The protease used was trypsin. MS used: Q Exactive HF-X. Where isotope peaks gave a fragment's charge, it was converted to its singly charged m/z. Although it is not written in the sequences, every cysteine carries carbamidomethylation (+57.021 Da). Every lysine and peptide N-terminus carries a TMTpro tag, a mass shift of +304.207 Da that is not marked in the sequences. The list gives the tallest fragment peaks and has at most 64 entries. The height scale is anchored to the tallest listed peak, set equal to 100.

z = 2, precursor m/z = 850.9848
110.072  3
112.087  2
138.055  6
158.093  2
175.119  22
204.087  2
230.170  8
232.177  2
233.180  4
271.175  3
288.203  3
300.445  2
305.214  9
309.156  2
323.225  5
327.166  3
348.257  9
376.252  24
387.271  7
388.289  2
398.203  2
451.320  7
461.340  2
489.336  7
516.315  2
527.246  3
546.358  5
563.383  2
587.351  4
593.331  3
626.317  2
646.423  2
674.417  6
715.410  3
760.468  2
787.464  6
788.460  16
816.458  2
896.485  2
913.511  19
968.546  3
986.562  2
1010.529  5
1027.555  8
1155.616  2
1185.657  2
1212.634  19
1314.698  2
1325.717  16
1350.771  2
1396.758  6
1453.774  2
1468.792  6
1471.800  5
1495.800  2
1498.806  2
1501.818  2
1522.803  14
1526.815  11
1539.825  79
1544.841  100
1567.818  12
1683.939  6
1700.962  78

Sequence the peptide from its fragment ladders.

Converting the precursor at m/z 850.9848 (2+) to neutral mass gives 1699.955 Da.

y ions read from the C-terminal end; the starting point is water plus a proton (19.018):
y1 175.119: +156.101 = R
y2 288.203: +113.084 = L/I
y3 387.271: +99.068 = V
y4 516.315: +129.044 = E
y5 587.351: +71.036 = A
y6 715.410: +128.059 = Q
y7 816.458: +101.048 = T
y8 913.511: +97.053 = P
y9 1027.555: +114.044 = N
y10 1155.616: +128.061 = Q
y11 1212.634: +57.018 = G
y12 1325.717: +113.083 = L/I
Intact peptide (MH+) less the final y ion: 375.25 = A with the terminal +304.21

We read the b series from the N-terminus, starting from a proton (1.007):
b1 376.252: +375.245 = A with the terminal +304.21
b2 489.336: +113.084 = L/I
b3 546.358: +57.022 = G
b4 674.417: +128.059 = Q
b5 788.460: +114.043 = N
b7 986.562: +198.102 = a gap (could be P + T, in either order)
b9 1185.657: +199.095 = a gap (could be A + Q, in either order)
b10 1314.698: +129.041 = E
From the last b ion to the whole peptide (MH+ - H2O): 368.25 = a gap of unknown composition

The matching peptide is ALGQNPTQAEVLR; 1699.954 Da is its calculated mass. Note that the steps do not separate L from I.

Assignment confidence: almost certain
Assigned peaks: 1700.962 -> parent+; 376.252 -> b1+; 175.119 -> y1+; 1212.634 -> y11+; 913.511 -> y8+; 788.460 -> b5+; 1325.717 -> y12+; 348.257 -> a1+; 305.214 -> tag ion; 1027.555 -> y9+; 489.336 -> b2+; 387.271 -> y3+; 674.417 -> b4+; 1010.529 -> y9-NH3+; 546.358 -> b3+; 587.351 -> y5+; 527.246 -> int. PTQAE; 288.203 -> y2+; 327.166 -> int. PTQ; 715.410 -> y6+; 271.175 -> y2-NH3+; 968.546 -> b7-H2O+; 1314.698 -> b10+; 646.423 -> a4+; 461.340 -> a2+; 1155.616 -> y10+; 158.093 -> y1-NH3+; 626.317 -> int. PTQAEV; 760.468 -> a5+; 112.087 -> R-NH3 immonium; 896.485 -> y8-NH3+; 309.156 -> int. PTQ-H2O; 398.203 -> int. PTQA; 516.315 -> y4+; 816.458 -> y7+; 1185.657 -> b9+; 986.562 -> b7+